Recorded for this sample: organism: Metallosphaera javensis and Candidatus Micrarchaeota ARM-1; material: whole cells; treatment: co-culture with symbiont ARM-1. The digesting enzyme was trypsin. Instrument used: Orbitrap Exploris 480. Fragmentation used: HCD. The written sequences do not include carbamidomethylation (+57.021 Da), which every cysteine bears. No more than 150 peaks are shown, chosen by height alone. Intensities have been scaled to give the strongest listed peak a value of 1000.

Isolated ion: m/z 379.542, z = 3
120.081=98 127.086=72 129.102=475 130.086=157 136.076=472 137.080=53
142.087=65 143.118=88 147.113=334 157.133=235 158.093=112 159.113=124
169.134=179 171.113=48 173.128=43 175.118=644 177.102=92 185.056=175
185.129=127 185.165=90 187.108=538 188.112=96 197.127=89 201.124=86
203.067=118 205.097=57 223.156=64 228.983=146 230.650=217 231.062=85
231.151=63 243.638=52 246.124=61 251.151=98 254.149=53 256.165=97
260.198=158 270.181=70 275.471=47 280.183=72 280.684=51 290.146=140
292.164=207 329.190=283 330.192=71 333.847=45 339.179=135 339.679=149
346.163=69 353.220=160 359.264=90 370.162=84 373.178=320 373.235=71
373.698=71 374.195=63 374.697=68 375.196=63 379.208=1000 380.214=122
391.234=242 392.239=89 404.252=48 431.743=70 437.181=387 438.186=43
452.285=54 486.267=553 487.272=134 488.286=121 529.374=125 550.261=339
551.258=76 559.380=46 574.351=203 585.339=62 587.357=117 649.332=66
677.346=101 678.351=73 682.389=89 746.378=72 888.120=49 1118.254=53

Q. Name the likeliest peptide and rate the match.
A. YKVPVLM[+15.9949]DR (confidence 0.98)

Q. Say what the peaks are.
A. {"136.076": "imm(Y)", "137.080": "imm(Y) isotope", "158.093": "y1-NH3", "175.118": "y1", "290.146": "y2", "292.164": "b2", "373.698": "y6++", "391.234": "b3", "392.239": "b3 isotope", "437.181": "y3", "438.186": "y3 isotope", "486.267": "y4-CH4SO", "487.272": "y4-CH4SO isotope", "488.286": "b4", "550.261": "y4", "585.339": "y5-CH4SO", "587.357": "b5", "649.332": "y5", "682.389": "y6-CH4SO", "746.378": "y6"}

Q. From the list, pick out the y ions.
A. y1, y2, y3, y4, y5 and y6.

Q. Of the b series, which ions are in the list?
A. b2, b3, b4 and b5.

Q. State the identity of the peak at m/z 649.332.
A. Peak at m/z 649.332, assigned y5: the last 5 residues (VLMDR), charge 1+.